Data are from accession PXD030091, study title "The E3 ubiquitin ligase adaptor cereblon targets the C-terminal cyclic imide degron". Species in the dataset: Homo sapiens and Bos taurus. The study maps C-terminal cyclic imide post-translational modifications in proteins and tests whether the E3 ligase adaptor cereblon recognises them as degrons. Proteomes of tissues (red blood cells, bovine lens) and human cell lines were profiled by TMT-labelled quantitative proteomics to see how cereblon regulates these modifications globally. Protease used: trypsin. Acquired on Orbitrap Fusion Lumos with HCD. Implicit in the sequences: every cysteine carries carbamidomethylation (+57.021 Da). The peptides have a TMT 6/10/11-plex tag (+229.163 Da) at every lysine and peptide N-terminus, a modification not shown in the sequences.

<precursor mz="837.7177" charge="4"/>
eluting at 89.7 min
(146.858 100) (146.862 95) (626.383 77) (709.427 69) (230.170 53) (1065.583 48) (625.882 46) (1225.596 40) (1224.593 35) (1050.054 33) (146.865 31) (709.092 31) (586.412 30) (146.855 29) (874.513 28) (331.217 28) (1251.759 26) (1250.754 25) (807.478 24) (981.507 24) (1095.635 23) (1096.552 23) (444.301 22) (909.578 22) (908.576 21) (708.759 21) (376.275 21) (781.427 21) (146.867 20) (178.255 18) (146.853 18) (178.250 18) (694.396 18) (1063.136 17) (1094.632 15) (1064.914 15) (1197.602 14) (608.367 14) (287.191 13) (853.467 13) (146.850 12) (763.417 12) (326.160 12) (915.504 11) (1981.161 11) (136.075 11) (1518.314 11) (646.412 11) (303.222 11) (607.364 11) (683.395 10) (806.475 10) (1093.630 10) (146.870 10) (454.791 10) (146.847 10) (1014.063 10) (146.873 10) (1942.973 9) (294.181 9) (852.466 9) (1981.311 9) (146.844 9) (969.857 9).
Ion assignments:
136.075: imm Y
230.170: tag ion
294.181: PPV internal
303.222: a1
331.217: b1
376.275: y1
444.301: b2
454.791: y6²⁺
586.412: y3
607.364: b3
625.882: y8²⁺
683.395: y9²⁺
694.396: b4
708.759: y16³⁺
709.092: y16³⁺ iso1
709.427: y16³⁺ iso2
763.417: b5-H2O
781.427: b5
852.466: b6
908.576: y6
909.578: y6 iso1
981.507: b7
1224.593: b9
1225.596: b9 iso1
1250.754: y8
1251.759: y8 iso1
Top candidate: TLYSSAENEPPVPLVRN[Deamidated]WRPPQPIK
Estimated probability: 0.95
PTMs: deamidation on N17 | Molecular formula: C148[13C]8H245N37[15N]2O42 | Theoretical neutral mass: 3346.8443 Da | Protein: Carbonic anhydrase 3 (CA3, Q3SZX4) | Position in protein: 227-251 | Order not shown by the fragments: N8-E9, P10-R16, W18-R19, P20-Q22, P23-I24